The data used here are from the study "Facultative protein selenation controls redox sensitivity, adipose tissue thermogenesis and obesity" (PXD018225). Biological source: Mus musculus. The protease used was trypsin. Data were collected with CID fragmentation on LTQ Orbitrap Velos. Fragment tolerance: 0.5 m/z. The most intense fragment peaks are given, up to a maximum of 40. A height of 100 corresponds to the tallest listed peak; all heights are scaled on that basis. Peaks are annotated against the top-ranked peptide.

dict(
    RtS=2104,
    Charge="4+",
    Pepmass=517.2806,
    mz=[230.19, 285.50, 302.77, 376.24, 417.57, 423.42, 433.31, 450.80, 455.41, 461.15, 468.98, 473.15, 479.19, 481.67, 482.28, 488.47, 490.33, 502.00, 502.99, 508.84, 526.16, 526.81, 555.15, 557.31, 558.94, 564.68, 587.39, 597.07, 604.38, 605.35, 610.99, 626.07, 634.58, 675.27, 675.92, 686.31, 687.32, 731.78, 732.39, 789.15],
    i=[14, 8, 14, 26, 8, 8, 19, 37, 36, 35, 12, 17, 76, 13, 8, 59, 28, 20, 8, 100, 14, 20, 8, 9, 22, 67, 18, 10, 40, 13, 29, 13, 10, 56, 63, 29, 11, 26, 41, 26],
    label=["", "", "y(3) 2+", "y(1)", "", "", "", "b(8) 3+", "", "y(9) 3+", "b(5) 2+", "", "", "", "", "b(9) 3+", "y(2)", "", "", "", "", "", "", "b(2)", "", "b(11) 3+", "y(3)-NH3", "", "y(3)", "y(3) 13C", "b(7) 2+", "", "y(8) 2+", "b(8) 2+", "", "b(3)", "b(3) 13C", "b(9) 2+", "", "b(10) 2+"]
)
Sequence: (tmt)-VC(nem)EIHFHEINNK(tmt)
Estimated confidence: very strong, 99%
Mods: a TMT 6/10/11-plex tag on the N-terminus, N-ethylmaleimide on C2 and a TMT 6/10/11-plex tag on K12
Elemental formula: C87[13C]8H146N22[15N]2O25S
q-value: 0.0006
Precursor neutral mass: 2065.093 Da
Residues the ladder does not order: V1-C2, F6-H7